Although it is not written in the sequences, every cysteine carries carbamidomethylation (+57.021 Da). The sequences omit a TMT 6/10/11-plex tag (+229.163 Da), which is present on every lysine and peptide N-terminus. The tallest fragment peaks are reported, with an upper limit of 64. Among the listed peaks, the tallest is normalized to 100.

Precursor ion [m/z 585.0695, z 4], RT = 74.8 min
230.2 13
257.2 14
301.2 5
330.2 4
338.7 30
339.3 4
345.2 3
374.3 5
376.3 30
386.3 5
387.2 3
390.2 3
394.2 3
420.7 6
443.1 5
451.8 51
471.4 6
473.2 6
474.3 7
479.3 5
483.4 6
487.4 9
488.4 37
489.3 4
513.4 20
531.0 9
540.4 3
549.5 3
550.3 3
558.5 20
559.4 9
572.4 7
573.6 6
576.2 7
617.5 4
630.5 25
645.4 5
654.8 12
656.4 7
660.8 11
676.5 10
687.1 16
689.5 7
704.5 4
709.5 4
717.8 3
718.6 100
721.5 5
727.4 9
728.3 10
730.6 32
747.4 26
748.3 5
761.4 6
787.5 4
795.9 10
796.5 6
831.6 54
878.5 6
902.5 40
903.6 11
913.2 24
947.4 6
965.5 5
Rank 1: EEVCMSLKPEYHK (confidence 99%)
Modifications: only the fixed ones
Elemental formula: C95[13C]12H172N21[15N]3O29S2
Theoretical neutral mass: 2336.2477 Da
Explained intensity: 70%
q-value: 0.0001
Order not shown by the fragments: E1-E2, V3-C4, P9-E10
Ion assignments:
y2²⁺ 257.2
y3²⁺ 338.7
y1 376.3
y5²⁺ 451.8
y8³⁺ 487.4
b2 488.4
b2+i 489.3
y2 513.4
b7-H2O²⁺ or y9³⁺ 531.0
y6²⁺ 630.5
y3 676.5
y7²⁺ 687.1
b8²⁺ 718.6
y8²⁺ 730.6
b4 747.4
b4+i 748.3
y9²⁺ 795.9
b10²⁺ 831.6
b5 878.5
y5 902.5
y5+i 903.6
b11²⁺ 913.2
b6-H2O 947.4
b6 965.5

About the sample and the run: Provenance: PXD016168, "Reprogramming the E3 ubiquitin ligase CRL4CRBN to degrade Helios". The analysed material came from Homo sapiens. The sample: run type: fraction series; strain: Jurkat; material: cells; health: T-cell acute lymphoblastic leukemia cell line; time: 4 hours; tmt channels: vehicle (DMSO) x3, ALV1 1 µM, ALV2 1 µM; fraction: 12. The protease here was trypsin. The mass spectrometer used was Orbitrap Fusion Lumos, with CID as the fragmentation method. Low-resolution MS/MS; allow 0.5 m/z on fragment masses.